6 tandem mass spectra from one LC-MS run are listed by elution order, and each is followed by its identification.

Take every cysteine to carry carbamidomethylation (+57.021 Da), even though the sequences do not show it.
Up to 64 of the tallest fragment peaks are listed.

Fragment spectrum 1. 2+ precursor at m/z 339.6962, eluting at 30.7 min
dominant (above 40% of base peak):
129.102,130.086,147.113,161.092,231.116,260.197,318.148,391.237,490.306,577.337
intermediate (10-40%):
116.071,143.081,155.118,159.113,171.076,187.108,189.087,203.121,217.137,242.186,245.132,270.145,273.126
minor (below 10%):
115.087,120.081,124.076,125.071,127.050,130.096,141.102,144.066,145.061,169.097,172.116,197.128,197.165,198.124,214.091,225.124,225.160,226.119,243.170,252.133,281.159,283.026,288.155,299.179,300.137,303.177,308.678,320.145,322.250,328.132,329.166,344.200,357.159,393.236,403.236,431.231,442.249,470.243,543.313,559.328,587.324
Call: TSVMLK (confidence 0.99)
Fragment annotation: 129.102: y(1)-H2O, 130.086: y(1)-NH3, 147.113: y(1), 159.113: internal-SV-CO, 161.092: a(2), 169.097: internal-SV-H2O, 171.076: b(2)-H2O, 187.108: internal-SV, 189.087: b(2), 203.121: internal-VM-CO, 217.137: internal-ML-CO, 231.116: internal-VM, 242.186: y(2)-H2O, 243.170: y(2)-NH3, 245.132: internal-ML, 260.197: y(2), 270.145: b(3)-H2O, 288.155: b(3), 300.137: internal-SVM-H2O, 318.148: internal-SVM, 344.200: internal-VML, 391.237: y(3), 431.231: internal-SVML, 490.306: y(4), 559.328: y(5)-H2O, 577.337: y(5)

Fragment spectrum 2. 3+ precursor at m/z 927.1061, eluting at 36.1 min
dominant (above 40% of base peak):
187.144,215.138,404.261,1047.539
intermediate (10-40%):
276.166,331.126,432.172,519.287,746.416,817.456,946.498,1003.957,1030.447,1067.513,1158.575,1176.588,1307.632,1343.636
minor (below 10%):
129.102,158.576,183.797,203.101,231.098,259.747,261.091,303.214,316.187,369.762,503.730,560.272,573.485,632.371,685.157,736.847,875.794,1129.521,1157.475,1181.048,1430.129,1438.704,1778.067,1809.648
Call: TITSQDKPSGNDVEMETEANLDTRK (confidence 0.99)
Fragment annotation: 129.102: y(1)-H2O, 187.144: a(2), 203.101: internal-ET-CO, 215.138: b(2), 231.098: internal-ET, 261.091: internal-EM, 303.214: y(2), 316.187: b(3), 331.126: internal-SQD, 404.261: y(3), 432.172: internal-TSQD, 519.287: y(4), 632.371: y(5), 736.847: b(14)++, 746.416: y(6), 817.456: y(7), 946.498: y(8), 1047.539: y(9), 1067.513: y(19)++, 1158.575: y(10)-H2O, 1176.588: y(10), 1307.632: y(11), 1343.636: b(13)

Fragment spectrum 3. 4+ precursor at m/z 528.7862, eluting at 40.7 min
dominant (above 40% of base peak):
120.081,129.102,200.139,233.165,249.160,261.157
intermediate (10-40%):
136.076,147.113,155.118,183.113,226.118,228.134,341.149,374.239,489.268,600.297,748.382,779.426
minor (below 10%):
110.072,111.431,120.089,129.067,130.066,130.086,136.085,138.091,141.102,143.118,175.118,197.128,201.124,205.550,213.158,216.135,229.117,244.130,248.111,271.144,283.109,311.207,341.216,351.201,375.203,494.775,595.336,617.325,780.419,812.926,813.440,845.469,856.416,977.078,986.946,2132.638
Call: NLFLSKLQHGTQQQDLNK (confidence 0.90)
Fragment annotation: 110.072: imm(H), 120.081: imm(F), 129.102: y(1)-H2O, 130.086: y(1)-NH3, 147.113: y(1), 183.113: internal-LS-H2O, 200.139: a(2), 201.124: internal-LS, 216.135: internal-SK, 228.134: b(2), 229.117: internal-DL, 244.130: y(2)-NH3, 261.157: y(2), 374.239: y(3), 375.203: b(3), 489.268: y(4), 600.297: y(5)-NH3, 617.325: y(5), 812.926: y(14)++, 856.416: y(7)-NH3

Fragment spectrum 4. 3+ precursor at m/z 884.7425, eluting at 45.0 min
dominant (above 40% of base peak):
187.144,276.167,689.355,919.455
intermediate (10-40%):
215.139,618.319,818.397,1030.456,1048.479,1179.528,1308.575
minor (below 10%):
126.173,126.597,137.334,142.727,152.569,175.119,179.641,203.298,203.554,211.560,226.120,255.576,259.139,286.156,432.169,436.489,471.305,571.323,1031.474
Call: TITSQDKPSGNDVEMETEANLDTR as its M+1 isotope (confidence 0.90)
Fragment annotation: 175.119: y(1), 187.144: a(2), 215.139: b(2), 259.139: y(2)-NH3, 276.167: y(2), 432.169: internal-TSQD, 618.319: y(5), 689.355: y(6), 818.397: y(7), 919.455: y(8), 1031.474: y(9)-NH3, 1048.479: y(9), 1179.528: y(10), 1308.575: y(11)

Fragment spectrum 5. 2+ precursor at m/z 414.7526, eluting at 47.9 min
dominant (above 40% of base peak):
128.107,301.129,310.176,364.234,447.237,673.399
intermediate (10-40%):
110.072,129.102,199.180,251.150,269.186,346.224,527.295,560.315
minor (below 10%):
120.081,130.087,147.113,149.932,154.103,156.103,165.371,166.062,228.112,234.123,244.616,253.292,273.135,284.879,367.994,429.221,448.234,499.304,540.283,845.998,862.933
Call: [Acetyl]-ILLHYK (confidence 0.95)
Fragment annotation: 110.072: imm(H), 128.107: a(1), 129.102: y(1)-H2O, 130.087: y(1)-NH3, 147.113: y(1), 156.103: b(1), 251.150: internal-LH, 269.186: b(2), 273.135: internal-HY-CO, 301.129: internal-HY, 310.176: y(2), 364.234: internal-LLH, 447.237: y(3), 527.295: internal-LLHY, 560.315: y(4), 673.399: y(5)

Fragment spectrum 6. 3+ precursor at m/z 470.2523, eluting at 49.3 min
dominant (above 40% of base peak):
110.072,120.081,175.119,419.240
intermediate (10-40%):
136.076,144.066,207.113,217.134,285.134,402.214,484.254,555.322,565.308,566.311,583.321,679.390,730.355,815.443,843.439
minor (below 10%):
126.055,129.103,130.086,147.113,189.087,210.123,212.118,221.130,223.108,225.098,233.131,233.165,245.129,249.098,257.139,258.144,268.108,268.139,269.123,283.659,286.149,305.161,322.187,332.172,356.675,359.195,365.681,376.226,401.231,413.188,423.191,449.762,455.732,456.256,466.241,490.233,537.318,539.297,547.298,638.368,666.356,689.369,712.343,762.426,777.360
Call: ERPTVM[Oxidation]LFPFR (confidence 0.99)
Fragment annotation: 120.081: imm(F), 175.119: y(1), 210.123: y(3)++, 217.134: internal-FP-CO, 245.129: internal-FP, 268.139: b(2)-H2O, 269.123: b(2)-NH3, 283.659: y(4)++, 286.149: b(2), 305.161: y(2)-NH3, 322.187: y(2), 356.675: b(6)-H2O++, 365.681: b(6)++, 401.231: y(3)-H2O, 402.214: y(3)-NH3, 419.240: y(3), 456.256: a(4), 466.241: b(4)-H2O, 484.254: b(4), 555.322: a(5), 565.308: b(5)-H2O, 566.311: y(4), 583.321: b(5), 666.356: b(6)-CH4SO, 679.390: y(5), 712.343: b(6)-H2O, 730.355: b(6), 762.426: y(6)-CH4SO, 815.443: a(7), 843.439: b(7)

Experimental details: The sample was prepared from Homo sapiens. Proteolytic enzyme: trypsin. Peptide fragmentation: HCD.